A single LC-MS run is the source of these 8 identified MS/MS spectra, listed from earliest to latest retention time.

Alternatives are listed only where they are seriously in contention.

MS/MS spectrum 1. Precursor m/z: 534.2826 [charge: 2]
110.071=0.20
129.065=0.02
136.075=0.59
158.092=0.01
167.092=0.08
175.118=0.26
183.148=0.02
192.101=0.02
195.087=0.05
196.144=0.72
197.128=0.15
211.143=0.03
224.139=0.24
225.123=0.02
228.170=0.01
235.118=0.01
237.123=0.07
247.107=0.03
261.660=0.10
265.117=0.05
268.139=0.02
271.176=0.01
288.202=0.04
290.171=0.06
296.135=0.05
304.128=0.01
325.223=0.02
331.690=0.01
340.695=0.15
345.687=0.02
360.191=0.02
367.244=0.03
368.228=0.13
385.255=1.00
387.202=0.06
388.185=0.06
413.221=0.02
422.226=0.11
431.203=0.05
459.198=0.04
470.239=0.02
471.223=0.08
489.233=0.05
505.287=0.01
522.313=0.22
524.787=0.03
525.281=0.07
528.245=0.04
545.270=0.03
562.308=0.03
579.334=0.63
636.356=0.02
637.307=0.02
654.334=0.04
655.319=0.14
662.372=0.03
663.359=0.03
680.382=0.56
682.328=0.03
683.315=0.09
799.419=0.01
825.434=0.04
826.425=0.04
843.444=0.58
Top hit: (pyro)-QIYTGHPLR, near certain, 99%
Precursor error: -5.0 ppm; Share of listed intensity explained: 81%; Cleavages seen: 7 of 8; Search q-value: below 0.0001; Taxon: Flavobacterium johnsoniae; Precursor neutral mass: 1066.551 Da
Annotated peaks: 175.12 is y_1, 288.20 is y_2, 385.26 is y_3, 522.31 is y_4, 261.66 is y_4++, 579.33 is y_5, 290.17 is y_5++, 680.38 is y_6, 340.70 is y_6++, 843.44 is y_7, 422.23 is y_7++, 225.12 is b_2, 388.19 is b_3, 489.23 is b_4, 683.32 is b_6, 158.09 is y_1-NH3, 271.18 is y_2-NH3, 367.24 is y_3-H2O, 368.23 is y_3-NH3, 505.29 is y_4-NH3, 562.31 is y_5-NH3, 662.37 is y_6-H2O, 663.36 is y_6-NH3, 331.69 is y_6-H2O++, 825.43 is y_7-H2O, 826.43 is y_7-NH3, 413.22 is y_7-H2O++, 471.22 is b_4-H2O, 528.25 is b_5-H2O, 197.13 is a_2, 360.19 is a_3, 655.32 is a_6, 525.28 is precursor-H2O++, 167.09 is internal-GH-CO, 183.15 is internal-PL-CO, 195.09 is internal-GH, 211.14 is internal-PL, 235.12 is internal-HP, 237.12 is internal-YT-CO, 247.11 is internal-YT-H2O, 265.12 is internal-YT, 296.14 is internal-TGH, 459.20 is internal-YTGH, 110.07 is imm(H), 136.08 is imm(Y)

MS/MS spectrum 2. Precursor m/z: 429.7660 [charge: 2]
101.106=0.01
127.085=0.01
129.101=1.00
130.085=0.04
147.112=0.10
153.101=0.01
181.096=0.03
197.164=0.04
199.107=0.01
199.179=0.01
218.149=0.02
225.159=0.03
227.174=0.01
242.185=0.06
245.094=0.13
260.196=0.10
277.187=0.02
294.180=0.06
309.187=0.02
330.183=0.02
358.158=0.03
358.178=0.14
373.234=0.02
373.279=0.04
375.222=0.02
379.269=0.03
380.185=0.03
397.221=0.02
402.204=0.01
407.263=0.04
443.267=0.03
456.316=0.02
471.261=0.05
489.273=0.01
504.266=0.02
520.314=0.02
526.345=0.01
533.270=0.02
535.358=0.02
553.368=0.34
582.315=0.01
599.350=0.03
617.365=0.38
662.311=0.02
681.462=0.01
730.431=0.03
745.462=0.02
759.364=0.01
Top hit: KIIEDLK, very likely, 90%
Precursor error: -5.6 ppm; Share of listed intensity explained: 45%; Cleavages seen: 6 of 6; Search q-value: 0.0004; Taxon: Flavobacterium johnsoniae; Precursor neutral mass: 857.517 Da
Annotated peaks: 147.11 is y_1, 260.20 is y_2, 375.22 is y_3, 504.27 is y_4, 730.43 is y_6, 242.19 is b_2, 129.10 is y_1-H2O, 130.09 is y_1-NH3, 225.16 is b_2-NH3, 582.32 is b_5-NH3, 101.11 is a_1
Further peaks fit a co-eluting peptide: LKPM(ox)ILK, 2+, precursor 429.77. Ions: 373.28 is y_3, 520.31 is y_4, 617.37 is y_5, 745.46 is y_6

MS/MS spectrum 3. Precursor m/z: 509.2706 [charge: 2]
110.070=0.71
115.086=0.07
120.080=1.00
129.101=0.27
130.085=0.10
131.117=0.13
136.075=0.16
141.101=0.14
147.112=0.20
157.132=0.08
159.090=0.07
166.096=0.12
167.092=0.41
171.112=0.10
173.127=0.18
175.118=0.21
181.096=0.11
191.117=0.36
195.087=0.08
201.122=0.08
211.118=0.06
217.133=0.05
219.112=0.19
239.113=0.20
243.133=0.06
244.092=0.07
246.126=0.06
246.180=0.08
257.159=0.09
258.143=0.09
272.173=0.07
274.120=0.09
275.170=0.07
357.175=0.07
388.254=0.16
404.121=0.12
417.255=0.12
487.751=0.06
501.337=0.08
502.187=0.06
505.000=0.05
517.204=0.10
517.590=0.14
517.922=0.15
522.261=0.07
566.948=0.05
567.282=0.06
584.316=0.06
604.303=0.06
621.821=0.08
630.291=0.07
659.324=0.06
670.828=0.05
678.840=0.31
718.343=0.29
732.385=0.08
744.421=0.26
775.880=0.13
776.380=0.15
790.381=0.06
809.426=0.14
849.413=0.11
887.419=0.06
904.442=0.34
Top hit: IC(cam)NEILQK, near certain, 99%
Precursor error: -5.7 ppm; Share of listed intensity explained: 18%; Cleavages seen: 5 of 7; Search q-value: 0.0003; Taxon: Flavobacterium johnsoniae; Precursor neutral mass: 1016.527 Da
Annotated peaks: 147.11 is y_1, 275.17 is y_2, 388.25 is y_3, 501.34 is y_4, 744.42 is y_6, 274.12 is b_2, 517.20 is b_4, 630.29 is b_5, 129.10 is y_1-H2O, 130.09 is y_1-NH3, 257.16 is y_2-H2O, 258.14 is y_2-NH3, 887.42 is y_7-NH3, 246.13 is a_2

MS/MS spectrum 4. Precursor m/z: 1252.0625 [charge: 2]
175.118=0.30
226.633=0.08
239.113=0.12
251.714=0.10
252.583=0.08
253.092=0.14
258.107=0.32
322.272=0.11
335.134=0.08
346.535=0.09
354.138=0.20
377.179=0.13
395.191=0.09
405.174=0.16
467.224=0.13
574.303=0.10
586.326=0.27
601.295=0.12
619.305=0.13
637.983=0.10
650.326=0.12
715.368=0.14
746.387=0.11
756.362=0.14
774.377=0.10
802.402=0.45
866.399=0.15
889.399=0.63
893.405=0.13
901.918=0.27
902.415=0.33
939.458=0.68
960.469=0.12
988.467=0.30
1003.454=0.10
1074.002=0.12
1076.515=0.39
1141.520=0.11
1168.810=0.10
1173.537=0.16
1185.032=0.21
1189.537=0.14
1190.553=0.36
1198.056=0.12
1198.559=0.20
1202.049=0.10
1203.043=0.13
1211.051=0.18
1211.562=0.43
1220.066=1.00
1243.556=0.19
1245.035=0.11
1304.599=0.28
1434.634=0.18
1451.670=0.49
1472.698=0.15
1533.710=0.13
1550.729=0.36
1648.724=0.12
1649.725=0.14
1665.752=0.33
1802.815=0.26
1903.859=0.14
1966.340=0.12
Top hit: TSSFLTHDVFNNHHSESQLM(ox)R, very likely, 90%
Precursor error: -9.7 ppm; Share of listed intensity explained: 57%; Cleavages seen: 7 of 20; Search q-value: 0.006; Taxon: Flavobacterium johnsoniae; Precursor neutral mass: 2502.110 Da
Annotated peaks: 175.12 is y_1, 650.33 is y_5, 866.40 is y_7, 1003.45 is y_8, 774.38 is b_7, 889.40 is b_8, 988.47 is b_9, 586.33 is y_5-CH4SO, 715.37 is y_6-CH4SO, 802.40 is y_7-CH4SO, 939.46 is y_8-CH4SO, 1076.52 is y_9-CH4SO, 1190.55 is y_10-CH4SO, 1304.60 is y_11-CH4SO, 1451.67 is y_12-CH4SO, 1550.73 is y_13-CH4SO, 1802.82 is y_15-CH4SO, 1903.86 is y_16-CH4SO, 258.11 is b_3-H2O, 405.17 is b_4-H2O, 619.31 is b_6-H2O, 756.36 is b_7-H2O, 960.47 is a_9, 1220.07 is precursor-CH4SO++, 1243.56 is precursor-NH3++

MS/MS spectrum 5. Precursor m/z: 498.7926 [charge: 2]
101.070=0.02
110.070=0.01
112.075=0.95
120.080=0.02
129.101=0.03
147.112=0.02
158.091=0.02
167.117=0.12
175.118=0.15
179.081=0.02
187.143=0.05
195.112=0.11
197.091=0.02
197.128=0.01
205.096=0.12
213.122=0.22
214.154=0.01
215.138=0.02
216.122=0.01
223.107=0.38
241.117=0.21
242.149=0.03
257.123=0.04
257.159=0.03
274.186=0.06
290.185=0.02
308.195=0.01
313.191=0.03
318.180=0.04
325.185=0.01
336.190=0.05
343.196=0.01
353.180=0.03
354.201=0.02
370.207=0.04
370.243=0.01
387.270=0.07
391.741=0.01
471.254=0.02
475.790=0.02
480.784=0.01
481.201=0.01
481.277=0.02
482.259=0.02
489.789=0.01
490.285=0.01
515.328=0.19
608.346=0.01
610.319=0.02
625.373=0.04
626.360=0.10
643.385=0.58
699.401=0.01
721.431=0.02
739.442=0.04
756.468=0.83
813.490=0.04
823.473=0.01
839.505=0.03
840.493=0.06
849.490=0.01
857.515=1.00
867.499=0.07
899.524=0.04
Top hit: (ac)-PTIQQLVR, near certain, 99%
Precursor error: -5.7 ppm; Share of listed intensity explained: 85%; Cleavages seen: 7 of 7; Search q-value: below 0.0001; Taxon: Flavobacterium johnsoniae; Precursor neutral mass: 995.571 Da
Annotated peaks: 175.12 is y_1, 274.19 is y_2, 387.27 is y_3, 515.33 is y_4, 643.39 is y_5, 756.47 is y_6, 857.52 is y_7, 241.12 is b_2, 354.20 is b_3, 482.26 is b_4, 610.32 is b_5, 158.09 is y_1-NH3, 257.16 is y_2-NH3, 370.24 is y_3-NH3, 626.36 is y_5-NH3, 739.44 is y_6-NH3, 839.51 is y_7-H2O, 840.49 is y_7-NH3, 223.11 is b_2-H2O, 336.19 is b_3-H2O, 112.08 is a_1, 213.12 is a_2, 489.79 is precursor-H2O++, 490.29 is precursor-NH3++, 187.14 is internal-TI-CO, 197.13 is internal-TI-H2O, 214.15 is internal-IQ-CO, 215.14 is internal-TI, 242.15 is internal-IQ, 257.12 is internal-QQ, 325.19 is internal-TIQ-H2O, 343.20 is internal-TIQ, 370.21 is internal-IQQ, 471.25 is internal-TIQQ, 101.07 is imm(Q)

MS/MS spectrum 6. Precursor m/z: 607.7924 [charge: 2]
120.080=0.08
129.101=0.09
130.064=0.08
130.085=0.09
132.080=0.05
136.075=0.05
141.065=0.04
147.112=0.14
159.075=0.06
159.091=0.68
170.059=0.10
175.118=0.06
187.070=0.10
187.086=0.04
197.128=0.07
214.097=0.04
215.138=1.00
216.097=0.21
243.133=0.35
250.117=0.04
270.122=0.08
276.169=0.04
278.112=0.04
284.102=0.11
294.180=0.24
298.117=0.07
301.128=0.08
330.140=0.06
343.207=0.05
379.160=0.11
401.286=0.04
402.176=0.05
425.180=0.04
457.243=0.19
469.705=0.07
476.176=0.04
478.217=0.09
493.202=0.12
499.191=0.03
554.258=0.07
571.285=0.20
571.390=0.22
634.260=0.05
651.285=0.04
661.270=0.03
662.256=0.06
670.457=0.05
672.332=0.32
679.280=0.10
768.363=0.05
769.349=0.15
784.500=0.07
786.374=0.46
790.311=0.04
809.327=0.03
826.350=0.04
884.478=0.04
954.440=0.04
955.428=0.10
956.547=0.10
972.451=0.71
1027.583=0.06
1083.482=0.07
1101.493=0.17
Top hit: LEWNTNYFK, near certain, 99%
Precursor error: -5.4 ppm; Share of listed intensity explained: 75%; Cleavages seen: 8 of 8; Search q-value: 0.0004; Taxon: Flavobacterium johnsoniae; Precursor neutral mass: 1213.570 Da
Annotated peaks: 147.11 is y_1, 294.18 is y_2, 457.24 is y_3, 571.29 is y_4, 672.33 is y_5, 786.37 is y_6, 972.45 is y_7, 1101.49 is y_8, 243.13 is b_2, 129.10 is y_1-H2O, 130.09 is y_1-NH3, 276.17 is y_2-H2O, 554.26 is y_4-NH3, 768.36 is y_6-H2O, 769.35 is y_6-NH3, 954.44 is y_7-H2O, 955.43 is y_7-NH3, 478.22 is y_7-NH3++, 1083.48 is y_8-H2O, 215.14 is a_2, 216.10 is internal-NT, 250.12 is internal-NY-CO, 278.11 is internal-NY, 301.13 is internal-WN, 330.14 is internal-NTN, 379.16 is internal-TNY, 402.18 is internal-WNT, 425.18 is internal-NYF, 493.20 is internal-NTNY, 120.08 is imm(F), 136.08 is imm(Y), 159.09 is imm(W)
Further peaks fit a co-eluting peptide: GEAGDNVGLLLR, 2+, precursor 607.33. Ions: 175.12 is y_1, 187.07 is b_2, 401.29 is y_3, 571.39 is y_5, 670.46 is y_6, 784.50 is y_7, 956.55 is y_9, 1027.58 is y_10

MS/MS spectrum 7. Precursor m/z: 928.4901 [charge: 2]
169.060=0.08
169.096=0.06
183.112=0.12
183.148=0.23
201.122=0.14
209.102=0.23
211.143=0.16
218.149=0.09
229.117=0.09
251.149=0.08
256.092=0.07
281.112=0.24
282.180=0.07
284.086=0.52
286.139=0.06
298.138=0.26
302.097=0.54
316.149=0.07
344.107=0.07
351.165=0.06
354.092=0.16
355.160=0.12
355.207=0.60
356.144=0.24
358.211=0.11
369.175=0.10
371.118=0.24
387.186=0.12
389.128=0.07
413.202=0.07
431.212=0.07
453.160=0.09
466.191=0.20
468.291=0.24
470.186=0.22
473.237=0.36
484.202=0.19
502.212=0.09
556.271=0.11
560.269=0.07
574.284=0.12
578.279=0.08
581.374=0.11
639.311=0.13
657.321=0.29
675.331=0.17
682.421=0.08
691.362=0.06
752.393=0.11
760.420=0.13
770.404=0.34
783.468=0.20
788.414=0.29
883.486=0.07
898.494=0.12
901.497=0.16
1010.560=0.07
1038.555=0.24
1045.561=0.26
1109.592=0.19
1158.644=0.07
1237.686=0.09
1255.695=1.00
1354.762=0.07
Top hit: EGDLSVPIFDTTLIHAK, very likely, 95%
Precursor error: -3.8 ppm; Share of listed intensity explained: 58%; Cleavages seen: 12 of 16; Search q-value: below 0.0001; Taxon: Flavobacterium johnsoniae; Precursor neutral mass: 1854.966 Da
Annotated peaks: 218.15 is y_2, 355.21 is y_3, 468.29 is y_4, 581.37 is y_5, 682.42 is y_6, 783.47 is y_7, 898.49 is y_8, 1045.56 is y_9, 1158.64 is y_10, 1255.70 is y_11, 1354.76 is y_12, 302.10 is b_3, 502.21 is b_5, 201.12 is y_2-NH3, 1237.69 is y_11-H2O, 169.06 is b_2-H2O, 284.09 is b_3-H2O, 484.20 is b_5-H2O, 183.15 is internal-PI-CO, 209.10 is internal-HA, 211.14 is internal-PI, 229.12 is internal-DL, 251.15 is internal-IH, 286.14 is internal-GDL, 298.14 is internal-DLS-H2O, 316.15 is internal-DLS, 358.21 is internal-PIF, 431.21 is internal-DTTL, 473.24 is internal-PIFD, 574.28 is internal-PIFDT, 675.33 is internal-PIFDTT

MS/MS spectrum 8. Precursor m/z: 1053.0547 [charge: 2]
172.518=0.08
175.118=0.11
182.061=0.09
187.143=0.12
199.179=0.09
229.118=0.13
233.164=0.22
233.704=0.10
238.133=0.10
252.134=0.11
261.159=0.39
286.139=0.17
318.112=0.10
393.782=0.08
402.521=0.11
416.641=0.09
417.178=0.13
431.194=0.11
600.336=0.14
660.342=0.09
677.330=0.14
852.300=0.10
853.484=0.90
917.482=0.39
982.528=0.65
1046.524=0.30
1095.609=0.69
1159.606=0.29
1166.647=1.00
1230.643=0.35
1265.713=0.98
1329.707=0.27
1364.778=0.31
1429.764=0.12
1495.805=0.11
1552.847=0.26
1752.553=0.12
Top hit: LFVEGMVVAIEPM(ox)INLGTR, very likely, 90%
Precursor error: -5.3 ppm; Share of listed intensity explained: 80%; Cleavages seen: 8 of 18; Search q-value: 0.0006; Taxon: Flavobacterium johnsoniae; Precursor neutral mass: 2104.095 Da
Annotated peaks: 175.12 is y_1, 917.48 is y_8, 1046.52 is y_9, 1159.61 is y_10, 1230.64 is y_11, 1329.71 is y_12, 261.16 is b_2, 677.33 is b_6, 853.48 is y_8-CH4SO, 982.53 is y_9-CH4SO, 1095.61 is y_10-CH4SO, 1166.65 is y_11-CH4SO, 1265.71 is y_12-CH4SO, 1364.78 is y_13-CH4SO, 1552.85 is y_15-CH4SO, 233.16 is a_2, 286.14 is internal-VEG, 318.11 is internal-EGM, 417.18 is internal-VEGM

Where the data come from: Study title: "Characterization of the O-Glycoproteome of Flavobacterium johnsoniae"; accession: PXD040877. The sample was prepared from Flavobacterium johnsoniae UW101. Recorded for this sample: strain: UW101; material: soluble fraction; extract: SDS-PAGE gel bands, trypsin digest. Cleaved with trypsin. Instrument | Orbitrap Fusion Lumos.